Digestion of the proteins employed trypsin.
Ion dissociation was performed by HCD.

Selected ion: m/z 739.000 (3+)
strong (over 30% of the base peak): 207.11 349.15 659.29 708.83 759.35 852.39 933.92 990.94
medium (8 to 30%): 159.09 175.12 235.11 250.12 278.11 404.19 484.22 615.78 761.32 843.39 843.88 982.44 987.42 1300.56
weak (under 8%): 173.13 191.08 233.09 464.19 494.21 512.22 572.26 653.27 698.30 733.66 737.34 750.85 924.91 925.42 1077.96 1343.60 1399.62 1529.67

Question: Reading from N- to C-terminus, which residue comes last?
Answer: R (arginine).

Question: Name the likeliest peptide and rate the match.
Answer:
1. AYNYWTVSSRPENNENDR | 0.99

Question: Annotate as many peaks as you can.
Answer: y1 at 175.12 | y3 at 404.19 | y6 at 761.32 | y8 at 987.42 | y8²⁺ at 494.21 | y9²⁺ at 572.26 | y10²⁺ at 615.78 | y11²⁺ at 659.29 | y12²⁺ at 708.83 | y13²⁺ at 759.35 | y14²⁺ at 852.39 | y15²⁺ at 933.92 | y16²⁺ at 990.94 | b2 at 235.11 | b3 at 349.15 | b4 at 512.22 | b5 at 698.30 | y11-NH3 at 1300.56 | y12-NH3 at 1399.62 | y13-NH3²⁺ at 750.85 | y14-H2O²⁺ at 843.39 | y14-NH3²⁺ at 843.88 | y15-H2O²⁺ at 924.91 | y15-NH3²⁺ at 925.42 | y16-NH3²⁺ at 982.44 | a2 at 207.11 | a4 at 484.22 | internal YN-CO at 250.12 | internal YN at 278.11 | internal NYW at 464.19 | imm W at 159.09

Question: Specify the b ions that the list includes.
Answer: b2, b3, b4 and b5.

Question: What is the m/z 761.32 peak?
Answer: The annotation at m/z 761.32 is y6, which stands for the last 6 residues (NNENDR), charge 1+.

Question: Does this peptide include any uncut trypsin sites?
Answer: None were missed.